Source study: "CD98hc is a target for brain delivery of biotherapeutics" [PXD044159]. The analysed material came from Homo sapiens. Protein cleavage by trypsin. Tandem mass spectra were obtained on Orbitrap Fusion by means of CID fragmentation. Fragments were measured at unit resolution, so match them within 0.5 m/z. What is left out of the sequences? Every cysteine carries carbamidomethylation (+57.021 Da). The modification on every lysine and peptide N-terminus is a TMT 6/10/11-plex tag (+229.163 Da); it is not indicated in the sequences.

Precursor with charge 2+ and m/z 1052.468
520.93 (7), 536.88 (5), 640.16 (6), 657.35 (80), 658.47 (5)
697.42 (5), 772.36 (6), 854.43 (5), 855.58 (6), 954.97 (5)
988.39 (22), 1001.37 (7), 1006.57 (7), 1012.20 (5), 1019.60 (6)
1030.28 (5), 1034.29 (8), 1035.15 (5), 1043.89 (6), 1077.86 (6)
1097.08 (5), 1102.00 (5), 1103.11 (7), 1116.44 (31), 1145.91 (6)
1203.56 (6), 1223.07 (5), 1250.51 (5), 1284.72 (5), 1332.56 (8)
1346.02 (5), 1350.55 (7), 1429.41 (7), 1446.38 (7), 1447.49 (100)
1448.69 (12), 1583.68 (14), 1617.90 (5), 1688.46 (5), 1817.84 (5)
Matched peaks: y6 657.35; y6 iso1 658.47; y7 772.36; b5 854.43; y9 988.39; b6 1001.37; b7 1116.44; b8 1203.56; y11 1250.51; b9 1332.56; b10-H2O 1429.41; b10 1447.49; b10 iso1 1448.69; y15 1817.84
Proposed peptide: GEMCFFDSEDPANSLR 0.99
Calculated mass: 2102.9240 Da | Explained intensity: 65% | Bond coverage: 7 of 15 | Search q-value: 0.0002 | From protein: Integral membrane protein 2A (ITM2A, O43736) | Residues: 87-102 | Species: Homo sapiens | Neutral mass: 2102.921 Da | Order not fixed by the main ion series: E2-F5, P11-R16